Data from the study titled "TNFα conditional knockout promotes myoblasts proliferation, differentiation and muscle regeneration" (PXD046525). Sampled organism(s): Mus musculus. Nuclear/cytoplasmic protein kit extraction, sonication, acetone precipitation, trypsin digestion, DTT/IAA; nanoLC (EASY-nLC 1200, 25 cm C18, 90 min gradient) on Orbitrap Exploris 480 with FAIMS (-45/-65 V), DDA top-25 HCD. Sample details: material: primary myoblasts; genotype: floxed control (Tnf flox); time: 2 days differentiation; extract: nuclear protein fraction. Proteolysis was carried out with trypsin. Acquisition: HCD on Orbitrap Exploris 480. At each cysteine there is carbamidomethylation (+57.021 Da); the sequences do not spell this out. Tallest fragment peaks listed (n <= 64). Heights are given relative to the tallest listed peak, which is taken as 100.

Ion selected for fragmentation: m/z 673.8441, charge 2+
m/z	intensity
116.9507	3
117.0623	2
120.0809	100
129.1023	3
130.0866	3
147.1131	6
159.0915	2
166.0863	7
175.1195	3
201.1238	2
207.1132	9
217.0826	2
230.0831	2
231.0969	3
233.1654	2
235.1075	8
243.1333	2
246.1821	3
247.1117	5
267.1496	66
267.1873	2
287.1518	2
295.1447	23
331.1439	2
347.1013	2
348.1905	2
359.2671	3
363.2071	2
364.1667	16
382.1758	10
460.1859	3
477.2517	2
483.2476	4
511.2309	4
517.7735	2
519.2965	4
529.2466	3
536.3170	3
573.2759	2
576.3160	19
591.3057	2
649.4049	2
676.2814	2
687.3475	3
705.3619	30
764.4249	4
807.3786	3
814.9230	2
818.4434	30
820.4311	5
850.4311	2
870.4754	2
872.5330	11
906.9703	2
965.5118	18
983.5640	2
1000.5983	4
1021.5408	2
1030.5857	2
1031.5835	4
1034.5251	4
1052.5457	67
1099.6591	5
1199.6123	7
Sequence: FFSFIEGCLVK, probability 99%
Modifications: only the fixed ones
Calculated monoisotopic mass: 1345.6740 Da
Matched intensity: 81%
Bonds covered: 10 of 10
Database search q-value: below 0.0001
Precursor neutral mass: 1345.674 Da
Stretches of unproven order: none
Ions assigned:
120.0809	immonium F
129.1023	y1-H2O
130.0866	y1-NH3
147.1131	y1
207.1132	internal FS-CO
235.1075	internal FS
243.1333	internal IE
246.1821	y2
267.1496	a2
295.1447	b2
331.1439	internal GCL
347.1013	internal EGC
348.1905	internal SFI
359.2671	y3
364.1667	b3-H2O
382.1758	b3
460.1859	internal IEGC
511.2309	b4-H2O
517.7735	y9-H2O++
519.2965	y4
529.2466	b4
576.3160	y5
591.3057	y10-H2O++
687.3475	y6-H2O
705.3619	y6
818.4434	y7
965.5118	y8
1034.5251	y9-H2O
1052.5457	y9
1199.6123	y10